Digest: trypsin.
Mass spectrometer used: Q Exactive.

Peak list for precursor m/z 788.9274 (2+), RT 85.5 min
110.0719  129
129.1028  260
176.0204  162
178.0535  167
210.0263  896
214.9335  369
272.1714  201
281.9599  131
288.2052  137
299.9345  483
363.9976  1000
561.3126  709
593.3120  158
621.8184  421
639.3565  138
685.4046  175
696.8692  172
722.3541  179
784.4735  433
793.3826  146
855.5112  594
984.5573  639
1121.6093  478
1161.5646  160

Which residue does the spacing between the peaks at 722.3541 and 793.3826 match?
Taking the difference yields 71.0285, in agreement with alanine (A), residue mass 71.0371.

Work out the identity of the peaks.
110.0719 imm. H
272.1714 y2
561.3126 y11^2
593.3120 b6
639.3565 y13^2
685.4046 y7
696.8692 y14^2
722.3541 b7
784.4735 y8
793.3826 b8
855.5112 y9
984.5573 y10
1121.6093 y11

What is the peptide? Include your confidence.
1. AIDGVHEAVAAVTAPR: 99%

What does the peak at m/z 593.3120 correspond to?
The annotation at m/z 593.3120 is b6, which stands for the first 6 residues (AIDGVH), charge 1+.

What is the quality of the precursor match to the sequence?
m/z (calc) = 788.9257; error = +2.1 ppm.

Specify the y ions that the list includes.
y2, y7, y8, y9, y10, y11, y13 and y14.

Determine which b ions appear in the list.
b6, b7 and b8.